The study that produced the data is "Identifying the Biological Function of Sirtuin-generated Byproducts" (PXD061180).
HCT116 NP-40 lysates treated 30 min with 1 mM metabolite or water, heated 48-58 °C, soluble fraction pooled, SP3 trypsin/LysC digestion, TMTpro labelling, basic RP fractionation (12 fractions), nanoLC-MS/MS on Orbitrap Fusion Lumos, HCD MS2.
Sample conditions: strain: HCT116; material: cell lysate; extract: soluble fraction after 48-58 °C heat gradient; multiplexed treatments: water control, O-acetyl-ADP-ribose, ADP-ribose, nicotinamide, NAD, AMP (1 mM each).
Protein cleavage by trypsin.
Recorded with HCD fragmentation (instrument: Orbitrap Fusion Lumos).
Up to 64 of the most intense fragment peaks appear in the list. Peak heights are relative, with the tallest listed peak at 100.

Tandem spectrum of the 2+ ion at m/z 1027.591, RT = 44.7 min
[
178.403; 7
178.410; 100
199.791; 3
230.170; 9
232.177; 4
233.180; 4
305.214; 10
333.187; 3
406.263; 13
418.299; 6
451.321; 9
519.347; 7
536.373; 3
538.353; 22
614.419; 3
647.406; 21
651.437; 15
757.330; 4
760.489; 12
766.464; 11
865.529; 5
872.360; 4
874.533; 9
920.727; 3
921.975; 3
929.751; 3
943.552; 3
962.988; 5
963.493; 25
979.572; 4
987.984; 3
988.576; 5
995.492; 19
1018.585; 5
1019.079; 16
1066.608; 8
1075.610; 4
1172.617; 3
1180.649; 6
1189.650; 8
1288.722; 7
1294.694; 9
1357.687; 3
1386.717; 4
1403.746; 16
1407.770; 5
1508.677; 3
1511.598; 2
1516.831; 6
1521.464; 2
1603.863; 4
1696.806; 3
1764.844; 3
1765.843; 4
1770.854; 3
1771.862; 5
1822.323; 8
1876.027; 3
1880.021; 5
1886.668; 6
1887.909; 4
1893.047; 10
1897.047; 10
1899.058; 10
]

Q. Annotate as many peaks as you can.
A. 305.214 [whole tag], 406.263 [b1], 451.321 [y1], 519.347 [b2], 538.353 [y2], 647.406 [b3], 651.437 [y3], 760.489 [b4], 766.464 [y4], 865.529 [y5], 874.533 [b5], 979.572 [y6], 988.576 [b6], 1018.585 [precursor-H2O^2], 1019.079 [precursor-NH3^2], 1066.608 [y7], 1075.610 [b7], 1172.617 [b8-NH3], 1180.649 [y8], 1189.650 [b8], 1288.722 [b9], 1294.694 [y9], 1386.717 [b10-NH3], 1403.746 [b10], 1407.770 [y10], 1516.831 [b11], 1603.863 [b12]

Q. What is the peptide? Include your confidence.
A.
#1 (+304.21)-TLQLNNSNVDISK(+304.21) (firm)